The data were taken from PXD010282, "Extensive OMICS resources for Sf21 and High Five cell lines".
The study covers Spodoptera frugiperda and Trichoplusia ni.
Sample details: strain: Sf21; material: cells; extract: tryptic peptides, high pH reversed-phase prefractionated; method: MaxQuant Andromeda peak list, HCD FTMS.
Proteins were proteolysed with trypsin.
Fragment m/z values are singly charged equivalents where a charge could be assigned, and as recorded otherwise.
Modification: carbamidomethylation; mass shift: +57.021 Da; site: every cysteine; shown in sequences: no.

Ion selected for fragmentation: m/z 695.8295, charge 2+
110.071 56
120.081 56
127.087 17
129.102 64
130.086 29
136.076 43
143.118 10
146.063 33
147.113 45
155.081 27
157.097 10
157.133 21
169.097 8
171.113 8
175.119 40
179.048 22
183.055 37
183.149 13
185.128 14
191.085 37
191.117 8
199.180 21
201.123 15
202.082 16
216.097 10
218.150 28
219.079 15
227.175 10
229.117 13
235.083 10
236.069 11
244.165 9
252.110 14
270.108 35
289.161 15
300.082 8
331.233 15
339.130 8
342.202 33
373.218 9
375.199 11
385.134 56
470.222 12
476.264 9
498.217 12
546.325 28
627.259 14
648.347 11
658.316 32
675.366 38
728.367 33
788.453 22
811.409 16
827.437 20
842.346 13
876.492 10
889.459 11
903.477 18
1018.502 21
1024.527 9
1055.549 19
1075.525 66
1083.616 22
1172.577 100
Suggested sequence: MSPGDDIESQLAK (99%)
Mods: none
Formula: C57H95N15O23S
Error: -0.1 ppm
Explained intensity: 44%
Bond coverage: 10 of 12
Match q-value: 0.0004
Observed mass: 1389.644 Da
Residues the ladder does not order: M1-S2, S9-Q10
Ions assigned: 129.10 -> y1-H2O, 130.09 -> y1-NH3, 147.11 -> y1, 191.09 -> a2, 201.12 -> y2-NH3, 218.15 -> y2, 219.08 -> b2, 270.11 -> internal PGD, 331.23 -> y3, 385.13 -> internal PGDD, 498.22 -> internal PGDDI, 546.33 -> y5, 627.26 -> internal PGDDIE, 675.37 -> y6, 788.45 -> y7, 903.48 -> y8, 1018.50 -> y9, 1075.53 -> y10, 1172.58 -> y11